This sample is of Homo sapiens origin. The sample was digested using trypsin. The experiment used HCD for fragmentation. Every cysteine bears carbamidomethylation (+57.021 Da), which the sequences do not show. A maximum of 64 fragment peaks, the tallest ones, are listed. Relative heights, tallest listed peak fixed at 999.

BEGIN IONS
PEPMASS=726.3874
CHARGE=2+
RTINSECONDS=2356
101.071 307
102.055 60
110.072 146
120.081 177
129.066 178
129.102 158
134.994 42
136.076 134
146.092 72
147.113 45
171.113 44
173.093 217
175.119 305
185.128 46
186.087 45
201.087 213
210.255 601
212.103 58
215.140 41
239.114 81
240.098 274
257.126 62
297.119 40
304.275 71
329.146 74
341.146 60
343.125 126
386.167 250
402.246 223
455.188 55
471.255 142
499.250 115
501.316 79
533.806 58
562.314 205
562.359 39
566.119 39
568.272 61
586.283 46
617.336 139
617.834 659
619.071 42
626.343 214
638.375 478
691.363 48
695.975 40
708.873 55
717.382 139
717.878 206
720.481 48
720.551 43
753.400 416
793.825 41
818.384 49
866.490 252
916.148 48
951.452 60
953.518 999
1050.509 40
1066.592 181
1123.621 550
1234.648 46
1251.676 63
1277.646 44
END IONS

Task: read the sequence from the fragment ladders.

Since the precursor at m/z 726.3874 has charge 2+, its neutral mass is 1450.760 Da.

In the y series, reading runs from the C-terminus and begins at water plus a proton (19.018):
y1 175.119: +156.101 = R
y3 402.246: +227.127 = a gap (could be A + R, or L/I + N, or Q + V, in either order)
y4 501.316: +99.070 = V
y5 638.375: +137.059 = H
y6 753.400: +115.025 = D
y7 866.490: +113.090 = L/I
y8 953.518: +87.028 = S
y9 1066.592: +113.074 = L/I
y10 1123.621: +57.029 = G
y11 1251.676: +128.055 = Q
Whole peptide (MH+) minus the last y ion: 200.09 = a gap (could be A + E, in either order)

The b series is read from the N-terminus and starts from a proton (1.007):
b2 201.087: +200.080 = a gap (could be A + E, in either order)
b3 329.146: +128.059 = Q
b4 386.167: +57.021 = G
b5 499.250: +113.083 = L/I
b6 586.283: +87.033 = S
b? 951.452: +365.169 = a gap of unknown composition
b? 1050.509: +99.057 = V
b? 1277.646: +227.137 = a gap (could be A + R, or L/I + N, or Q + V, in either order)
Taking water and the last b ion from MH+ leaves 156.11 = R

Together the steps give <gap 200.080>QGLSLDHV<gap 227.137>R, with each open stretch written as its mass. L = Leu or Ile.

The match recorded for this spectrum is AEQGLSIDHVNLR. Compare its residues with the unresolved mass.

- AE: calculated 200.080, observed 200.080
- NL: calculated 227.127, observed 227.137
Peptide mass: 1450.753 Da (calculated).

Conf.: very strong, 99%
Identified fragments: Q immonium (101.07), E immonium (102.06), H immonium (110.07), internal GL (171.11), a2 (173.09), y1 (175.12), internal QG (186.09), b2 (201.09), b3 (329.15), b4 (386.17), y3 (402.25), a5 (471.26), b5 (499.25), y4 (501.32), y9++ (533.81), y10++ (562.31), b6-H2O (568.27), b6 (586.28), y11-H2O++ (617.34), y11-NH3++ (617.83), y11++ (626.34), y5 (638.38), prec-H2O++ (717.38), prec-NH3++ (717.88), y6 (753.40), y7 (866.49), b9 (951.45), y8 (953.52), b10 (1050.51), y9 (1066.59), y10 (1123.62), y11-NH3 (1234.65), y11 (1251.68), b12 (1277.65)